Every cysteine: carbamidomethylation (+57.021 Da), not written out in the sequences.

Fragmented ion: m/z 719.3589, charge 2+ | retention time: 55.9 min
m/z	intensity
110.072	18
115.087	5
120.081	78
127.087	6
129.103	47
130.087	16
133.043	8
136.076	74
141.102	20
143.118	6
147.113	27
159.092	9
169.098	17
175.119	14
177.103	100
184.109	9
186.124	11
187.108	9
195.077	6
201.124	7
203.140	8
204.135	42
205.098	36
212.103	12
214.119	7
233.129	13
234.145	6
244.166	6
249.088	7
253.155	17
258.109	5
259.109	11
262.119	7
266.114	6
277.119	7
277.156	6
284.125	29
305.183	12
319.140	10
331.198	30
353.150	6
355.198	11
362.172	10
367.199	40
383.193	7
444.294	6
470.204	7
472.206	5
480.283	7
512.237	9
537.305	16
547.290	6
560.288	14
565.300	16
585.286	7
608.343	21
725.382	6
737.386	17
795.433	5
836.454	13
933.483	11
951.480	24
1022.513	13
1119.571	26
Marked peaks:
120.081,imm. F
129.103,y1-H2O
130.087,y1-NH3
136.076,imm. Y
141.102,int. PA-CO
147.113,y1
169.098,int. PA
177.103,a2
184.109,int. NP-CO
186.124,y2-H2O
187.108,y2-NH3
204.135,y2
205.098,b2
212.103,int. NP
258.109,int. EAG
262.119,int. FN
277.156,int. LY
284.125,int. PAD
319.140,b3
367.199,y3
383.193,int. PADV
470.204,b5-NH3
480.283,y4
512.237,int. PADVE
537.305,y5
560.288,y11(2+)
608.343,y6
737.386,y7
836.454,y8
951.480,y9
1022.513,y10
1119.571,y11
Interpretation: GFNPADVEAGLYGK
Match confidence: confident
Calculated mass: 1436.6936 Da | Precursor error: +6.7 ppm | Explained intensity: 72% | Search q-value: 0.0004 | Species: Equus caballus | Precursor neutral mass: 1436.703 Da | Specificity: one end was not made by the enzyme | Order not shown by the fragments: G1-F2

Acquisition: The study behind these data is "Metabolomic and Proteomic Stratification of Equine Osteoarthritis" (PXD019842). Species sampled: Equus caballus. Proteolysis: trypsin. Analysis was carried out on Q Exactive.